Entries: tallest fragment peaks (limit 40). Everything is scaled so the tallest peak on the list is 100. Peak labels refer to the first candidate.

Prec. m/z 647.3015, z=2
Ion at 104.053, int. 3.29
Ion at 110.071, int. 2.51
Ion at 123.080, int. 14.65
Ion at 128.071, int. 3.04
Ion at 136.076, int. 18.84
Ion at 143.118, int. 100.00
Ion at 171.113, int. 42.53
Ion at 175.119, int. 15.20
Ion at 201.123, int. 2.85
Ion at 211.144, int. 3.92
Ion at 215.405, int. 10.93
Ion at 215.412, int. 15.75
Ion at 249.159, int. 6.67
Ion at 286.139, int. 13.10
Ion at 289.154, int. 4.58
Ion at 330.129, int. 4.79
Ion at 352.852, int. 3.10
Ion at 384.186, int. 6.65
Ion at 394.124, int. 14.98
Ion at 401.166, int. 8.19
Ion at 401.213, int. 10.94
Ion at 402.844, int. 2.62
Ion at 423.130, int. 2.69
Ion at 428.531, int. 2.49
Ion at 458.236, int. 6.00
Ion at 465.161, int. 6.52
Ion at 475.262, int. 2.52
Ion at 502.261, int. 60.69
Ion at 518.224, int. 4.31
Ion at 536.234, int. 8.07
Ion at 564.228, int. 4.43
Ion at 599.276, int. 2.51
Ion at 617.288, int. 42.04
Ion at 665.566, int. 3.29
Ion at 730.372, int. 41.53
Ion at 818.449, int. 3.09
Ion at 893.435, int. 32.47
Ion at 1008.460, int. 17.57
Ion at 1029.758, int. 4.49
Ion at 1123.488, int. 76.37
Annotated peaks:
175.119 → y1+ +R
401.213 → y3+ +PE
502.261 → y4+ +T
617.288 → y5+ +D
730.372 → y6+ +I
893.435 → y7+ +Y
1008.460 → y8+ +D
1123.488 → y9+ +D
171.113 → b2+ +AV
286.139 → b3+ +D
401.166 → b4+ +D
564.228 → b5+ +Y
384.186 → y3-NH3+
599.276 → y5-H2O+
143.118 → a2+
536.234 → a5+
330.129 → internal VDD
394.124 → internal DDY
136.076 → imm(Y)
What it could be:
* AVDDYIDTPER, probability 99%
Mods: none
Chemical formula: C55H84N14O22
Monoisotopic mass: 1292.5885 Da
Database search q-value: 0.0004
Taxon: Synechocystis sp.
Observed mass: 1292.588 Da

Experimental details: Taxonomy: Synechocystis sp. PCC 6803. Sample conditions: strain: PCC 6803 wild type; material: cells; genotype: wild type carrying rhamnose-inducible FLAG-tagged protein plasmid; medium: CD medium, high-density cultivation; time: 24 h after rhamnose induction; extract: anti-FLAG co-immunoprecipitation eluate. Digestion enzyme: trypsin. The mass spectrometer used for acquisition was Q Exactive HF. Fragments with a clear isotope pattern were recalculated as singly charged ions.